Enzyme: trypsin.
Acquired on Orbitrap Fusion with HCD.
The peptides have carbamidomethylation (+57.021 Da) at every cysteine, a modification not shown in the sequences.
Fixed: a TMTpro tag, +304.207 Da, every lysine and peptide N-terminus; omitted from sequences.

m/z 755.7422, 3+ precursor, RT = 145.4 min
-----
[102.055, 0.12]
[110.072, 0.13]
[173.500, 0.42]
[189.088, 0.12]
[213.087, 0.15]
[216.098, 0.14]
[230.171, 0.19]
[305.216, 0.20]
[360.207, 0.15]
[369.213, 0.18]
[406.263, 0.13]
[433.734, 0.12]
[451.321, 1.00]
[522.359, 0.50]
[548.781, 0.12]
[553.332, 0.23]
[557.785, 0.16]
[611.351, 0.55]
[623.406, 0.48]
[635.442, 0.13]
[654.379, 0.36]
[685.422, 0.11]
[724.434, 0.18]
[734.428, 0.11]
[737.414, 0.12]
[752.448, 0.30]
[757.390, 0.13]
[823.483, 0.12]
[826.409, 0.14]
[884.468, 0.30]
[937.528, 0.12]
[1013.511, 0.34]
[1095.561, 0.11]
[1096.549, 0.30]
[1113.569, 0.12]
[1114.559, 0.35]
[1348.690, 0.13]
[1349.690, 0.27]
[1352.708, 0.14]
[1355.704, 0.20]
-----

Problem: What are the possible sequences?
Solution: {"TFTTQ[Deamidated]ETITNAETAK": 0.99}

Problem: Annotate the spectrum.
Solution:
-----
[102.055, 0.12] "imm. E"
[110.072, 0.13] "n/a"
[173.500, 0.42] "n/a"
[189.088, 0.12] "n/a"
[213.087, 0.15] "n/a"
[216.098, 0.14] "int. TN"
[230.171, 0.19] "n/a"
[305.216, 0.20] "cleaved tag"
[360.207, 0.15] "n/a"
[369.213, 0.18] "n/a"
[406.263, 0.13] "b1"
[433.734, 0.12] "n/a"
[451.321, 1.00] "y1"
[522.359, 0.50] "y2"
[548.781, 0.12] "n/a"
[553.332, 0.23] "b2"
[557.785, 0.16] "n/a"
[611.351, 0.55] "n/a"
[623.406, 0.48] "y3"
[635.442, 0.13] "n/a"
[654.379, 0.36] "b3"
[685.422, 0.11] "n/a"
[724.434, 0.18] "n/a"
[734.428, 0.11] "n/a"
[737.414, 0.12] "b4-18"
[752.448, 0.30] "y4"
[757.390, 0.13] "n/a"
[823.483, 0.12] "y5"
[826.409, 0.14] "n/a"
[884.468, 0.30] "b5"
[937.528, 0.12] "y6"
[1013.511, 0.34] "b6"
[1095.561, 0.11] "n/a"
[1096.549, 0.30] "b7-18"
[1113.569, 0.12] "n/a"
[1114.559, 0.35] "b7"
[1348.690, 0.13] "n/a"
[1349.690, 0.27] "n/a"
[1352.708, 0.14] "n/a"
[1355.704, 0.20] "n/a"
-----

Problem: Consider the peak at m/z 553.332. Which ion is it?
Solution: m/z 553.332 represents b2, namely the first 2 residues (TF), charge 1+.

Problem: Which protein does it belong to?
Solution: Glucose-6-phosphate isomerase (Gpi, P06745), residues 212 to 226 (other genes whose proteins hold it: 1).